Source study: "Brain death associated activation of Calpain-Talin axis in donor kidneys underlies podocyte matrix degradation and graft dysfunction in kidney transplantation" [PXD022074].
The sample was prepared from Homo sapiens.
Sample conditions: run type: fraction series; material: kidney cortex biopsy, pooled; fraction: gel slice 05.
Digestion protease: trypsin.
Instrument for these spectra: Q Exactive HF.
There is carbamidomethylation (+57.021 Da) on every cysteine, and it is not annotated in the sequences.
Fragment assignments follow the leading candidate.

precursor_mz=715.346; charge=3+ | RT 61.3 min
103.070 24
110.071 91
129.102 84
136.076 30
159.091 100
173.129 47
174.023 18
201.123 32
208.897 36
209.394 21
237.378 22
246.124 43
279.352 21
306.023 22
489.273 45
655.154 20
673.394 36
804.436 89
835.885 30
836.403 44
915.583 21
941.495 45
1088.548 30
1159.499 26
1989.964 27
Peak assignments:
ion	m/z
y5	489.273
y7 +AL	673.394
y8 +M	804.436
y9 +H	941.495
y10 +F	1088.548
y16²⁺	835.885
b2 +IS	201.123
a2	173.129
Imm-H	110.071
Imm-Y	136.076
Imm-W	159.091
Proposed sequence: ISSWSSGSTYFHMALGSLGR
Certainty: good, 90%
Chemical formula: C95H142N26O29S; Monoisotopic mass: 2143.0157 Da; Matched intensity: 57%; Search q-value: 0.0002; From protein: Unconventional myosin-VIIb (MYO7B, Q6PIF6); Location: 2054-2073; Measured neutral mass: 2143.016 Da; Order not shown by the fragments: I1-S2, S3-W4, S5-Y10, A14-L15, G16-R20